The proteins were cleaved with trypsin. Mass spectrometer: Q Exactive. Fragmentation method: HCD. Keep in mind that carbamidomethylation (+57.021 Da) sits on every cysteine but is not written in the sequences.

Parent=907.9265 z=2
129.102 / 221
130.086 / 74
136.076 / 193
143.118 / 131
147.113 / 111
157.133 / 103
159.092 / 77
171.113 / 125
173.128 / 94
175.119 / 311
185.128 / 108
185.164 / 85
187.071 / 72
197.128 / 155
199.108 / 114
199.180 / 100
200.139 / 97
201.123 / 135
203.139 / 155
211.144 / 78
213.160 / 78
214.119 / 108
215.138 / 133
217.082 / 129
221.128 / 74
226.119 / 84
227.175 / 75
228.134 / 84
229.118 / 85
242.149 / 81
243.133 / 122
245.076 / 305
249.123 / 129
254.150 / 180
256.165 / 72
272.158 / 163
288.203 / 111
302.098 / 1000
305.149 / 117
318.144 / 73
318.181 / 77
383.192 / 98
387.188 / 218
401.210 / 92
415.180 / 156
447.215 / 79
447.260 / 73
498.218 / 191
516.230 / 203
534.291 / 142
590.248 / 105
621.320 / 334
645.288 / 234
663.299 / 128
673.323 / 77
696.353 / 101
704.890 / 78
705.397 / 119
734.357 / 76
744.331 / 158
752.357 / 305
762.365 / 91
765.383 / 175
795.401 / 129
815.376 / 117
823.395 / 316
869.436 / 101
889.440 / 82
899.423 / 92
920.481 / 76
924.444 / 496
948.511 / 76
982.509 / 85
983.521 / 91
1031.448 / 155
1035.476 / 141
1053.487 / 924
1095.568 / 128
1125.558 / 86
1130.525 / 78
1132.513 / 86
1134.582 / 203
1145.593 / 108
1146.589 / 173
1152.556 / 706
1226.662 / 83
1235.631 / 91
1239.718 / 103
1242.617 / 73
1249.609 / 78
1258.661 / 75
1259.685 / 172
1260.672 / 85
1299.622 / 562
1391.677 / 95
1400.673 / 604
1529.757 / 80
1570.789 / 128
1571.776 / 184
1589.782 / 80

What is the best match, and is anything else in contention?
DEGLTFVETAMSSGGSVK
Match probability: 99%

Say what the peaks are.
302.098 [b3+]; 1053.487 [y11+]; 1152.556 [y12+]; 1400.673 [y14+]; 1299.622 [y13+]; 924.444 [y10+]; 621.320 [y7+]; 823.395 [y9+]; 245.076 [b2+]; 752.357 [y8+]; 645.288 [b6-H2O+]; 129.102 [y1-H2O+]; 387.188 [a4+]; 516.230 [b5+]; 498.218 [b5-H2O+]; 254.150 [GLT-H2O internal]; 272.158 [GLT internal]; 415.180 [b4+]; 197.128 [LT-H2O internal]; 534.291 [y6+]; 1035.476 [y11-H2O+]; 201.123 [VE-CO internal]; 215.138 [LT internal]; 143.118 [GL-CO internal]; 217.082 [a2+]; 249.123 [TF internal]; 1570.789 [y16+]; 663.299 [b6+]; 171.113 [GL internal]; 147.113 [y1+]; 899.423 [p-NH3++]; 762.365 [b7+]; 229.118 [VE internal]; 734.357 [y8-H2O+]; 130.086 [y1-NH3+]; 221.128 [TF-CO internal]; 447.260 [y5+]; 187.071 [EG internal]

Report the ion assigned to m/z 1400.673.
Ion: y14+. m/z: 1400.673. Corresponds to the last 14 residues (TFVETAMSSGGSVK), charge 1+.